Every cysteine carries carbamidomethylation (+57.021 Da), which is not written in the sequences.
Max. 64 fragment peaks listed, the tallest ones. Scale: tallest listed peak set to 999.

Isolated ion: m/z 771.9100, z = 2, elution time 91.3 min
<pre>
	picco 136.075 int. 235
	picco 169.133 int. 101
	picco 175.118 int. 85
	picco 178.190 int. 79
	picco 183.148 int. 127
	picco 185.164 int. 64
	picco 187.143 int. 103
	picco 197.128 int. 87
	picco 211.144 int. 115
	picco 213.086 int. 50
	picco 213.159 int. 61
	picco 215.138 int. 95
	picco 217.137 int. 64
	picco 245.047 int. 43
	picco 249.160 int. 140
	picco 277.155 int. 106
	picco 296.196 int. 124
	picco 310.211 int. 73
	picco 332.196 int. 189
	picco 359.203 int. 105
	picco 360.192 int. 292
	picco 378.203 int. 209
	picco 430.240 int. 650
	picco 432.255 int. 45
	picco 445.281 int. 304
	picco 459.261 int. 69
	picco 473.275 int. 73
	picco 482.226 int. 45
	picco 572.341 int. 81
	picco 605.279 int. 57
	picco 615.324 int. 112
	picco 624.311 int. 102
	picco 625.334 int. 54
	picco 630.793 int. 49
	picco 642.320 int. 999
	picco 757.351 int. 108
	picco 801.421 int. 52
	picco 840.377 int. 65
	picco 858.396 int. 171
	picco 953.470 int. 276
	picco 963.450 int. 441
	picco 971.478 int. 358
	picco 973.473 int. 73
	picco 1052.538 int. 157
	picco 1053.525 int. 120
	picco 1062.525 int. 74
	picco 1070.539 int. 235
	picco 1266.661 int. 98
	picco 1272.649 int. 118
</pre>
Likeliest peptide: none found
Observed mass: 1541.805 Da

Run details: Material from Homo sapiens was analysed. Conditions of this sample: material: retinal pigment epithelium, organelle-enriched fraction; clinical group: no AMD (Minnesota Grading System stage 1). The sample was digested using trypsin. MS used: Orbitrap Fusion Lumos.